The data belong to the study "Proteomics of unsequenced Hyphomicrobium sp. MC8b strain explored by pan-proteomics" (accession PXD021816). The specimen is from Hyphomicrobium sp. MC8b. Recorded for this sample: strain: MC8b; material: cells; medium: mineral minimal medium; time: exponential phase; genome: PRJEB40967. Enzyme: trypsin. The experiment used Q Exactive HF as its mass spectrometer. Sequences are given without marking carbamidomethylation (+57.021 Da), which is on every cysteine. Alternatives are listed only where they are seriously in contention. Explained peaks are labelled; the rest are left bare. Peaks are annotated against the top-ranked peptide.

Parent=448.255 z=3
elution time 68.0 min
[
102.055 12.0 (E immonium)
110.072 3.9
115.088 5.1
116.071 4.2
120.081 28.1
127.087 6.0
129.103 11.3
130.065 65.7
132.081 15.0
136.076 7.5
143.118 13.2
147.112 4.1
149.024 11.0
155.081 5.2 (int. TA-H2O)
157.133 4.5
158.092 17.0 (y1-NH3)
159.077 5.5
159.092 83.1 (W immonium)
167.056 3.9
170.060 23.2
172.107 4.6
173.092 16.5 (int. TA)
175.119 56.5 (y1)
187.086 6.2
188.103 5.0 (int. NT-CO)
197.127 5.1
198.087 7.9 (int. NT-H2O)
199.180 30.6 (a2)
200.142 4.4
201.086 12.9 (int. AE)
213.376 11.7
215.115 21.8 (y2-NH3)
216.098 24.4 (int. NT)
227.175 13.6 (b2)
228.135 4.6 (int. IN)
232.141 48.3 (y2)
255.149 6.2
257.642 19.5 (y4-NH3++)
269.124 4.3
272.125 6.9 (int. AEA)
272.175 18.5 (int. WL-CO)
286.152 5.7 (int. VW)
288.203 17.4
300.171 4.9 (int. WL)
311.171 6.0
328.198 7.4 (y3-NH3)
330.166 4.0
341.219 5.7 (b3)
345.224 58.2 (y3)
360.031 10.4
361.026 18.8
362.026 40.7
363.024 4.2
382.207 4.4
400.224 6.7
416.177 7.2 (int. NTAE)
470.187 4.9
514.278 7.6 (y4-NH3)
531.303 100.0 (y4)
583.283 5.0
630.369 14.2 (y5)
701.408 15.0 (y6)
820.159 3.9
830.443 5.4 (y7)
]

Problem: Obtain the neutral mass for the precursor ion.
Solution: 1341.743 Da = 3 × (m/z − 1.00728).

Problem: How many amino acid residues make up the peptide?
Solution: The peptide has 12 residues.

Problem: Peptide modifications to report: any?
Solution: No reportable modification.

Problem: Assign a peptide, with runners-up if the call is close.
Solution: IINTAEAVWLGR 0.99

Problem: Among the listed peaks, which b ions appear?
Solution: b2 and b3.

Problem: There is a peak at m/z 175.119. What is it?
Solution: The peak at m/z 175.119 belongs to y1, i.e. the last residue (R), charge 1+.

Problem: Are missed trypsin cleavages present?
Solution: None.

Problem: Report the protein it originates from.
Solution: Leucyl aminopeptidase (SAMN04488557_0459, A0A1I7MVG0, Hyphomicrobium facile), residues 152 to 163.